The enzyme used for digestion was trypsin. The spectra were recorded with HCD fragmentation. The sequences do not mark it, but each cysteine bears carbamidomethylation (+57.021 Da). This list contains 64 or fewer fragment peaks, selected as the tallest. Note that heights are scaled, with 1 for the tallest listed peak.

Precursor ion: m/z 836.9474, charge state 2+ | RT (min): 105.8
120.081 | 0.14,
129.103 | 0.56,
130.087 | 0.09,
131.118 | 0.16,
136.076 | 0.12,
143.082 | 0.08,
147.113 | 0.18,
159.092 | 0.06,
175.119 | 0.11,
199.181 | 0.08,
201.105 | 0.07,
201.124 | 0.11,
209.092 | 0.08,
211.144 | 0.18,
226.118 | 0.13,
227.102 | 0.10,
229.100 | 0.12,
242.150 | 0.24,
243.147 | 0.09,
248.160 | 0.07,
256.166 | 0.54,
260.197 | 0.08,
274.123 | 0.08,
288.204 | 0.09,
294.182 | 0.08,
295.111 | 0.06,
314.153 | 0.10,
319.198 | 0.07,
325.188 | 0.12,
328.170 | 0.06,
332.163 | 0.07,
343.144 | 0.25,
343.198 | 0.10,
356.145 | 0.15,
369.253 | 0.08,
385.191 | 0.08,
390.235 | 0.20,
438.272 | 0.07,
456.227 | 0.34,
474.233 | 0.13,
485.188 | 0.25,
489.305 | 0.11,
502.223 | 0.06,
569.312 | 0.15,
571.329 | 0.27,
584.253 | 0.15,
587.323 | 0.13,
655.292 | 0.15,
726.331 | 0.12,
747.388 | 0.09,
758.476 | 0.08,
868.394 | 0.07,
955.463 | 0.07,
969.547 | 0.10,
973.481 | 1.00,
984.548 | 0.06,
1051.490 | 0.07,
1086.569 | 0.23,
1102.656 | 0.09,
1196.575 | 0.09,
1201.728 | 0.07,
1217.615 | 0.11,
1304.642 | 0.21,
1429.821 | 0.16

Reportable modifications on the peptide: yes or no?
No reportable modification.

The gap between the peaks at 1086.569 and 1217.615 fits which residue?
For a gap of 131.046, the match is methionine (M), with residue mass 131.040.

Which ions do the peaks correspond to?
y1 147.113, y2 248.160, y3 319.198, y4 390.235, y5 489.305, y7 747.388, y9 973.481, y10 1086.569, y11 1217.615, y12 1304.642, b2 143.082, b3 256.166, b4 369.253, b6 587.323, y1-18 129.103, y1-17 130.087, b5-18 438.272, b6-18 569.312, internal VAA 242.150, internal LSM-18 314.153, internal LSM 332.163, internal VAAT 343.198, internal PEE 356.145, internal PEEE 485.188, internal PEEEV 584.253, internal PEEEVA 655.292

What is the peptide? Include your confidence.
  AAILSMLPEEEVAATK (confident, 99%)

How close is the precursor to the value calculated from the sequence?
Compared with the calculated m/z (836.9449), the error amounts to +2.9 ppm.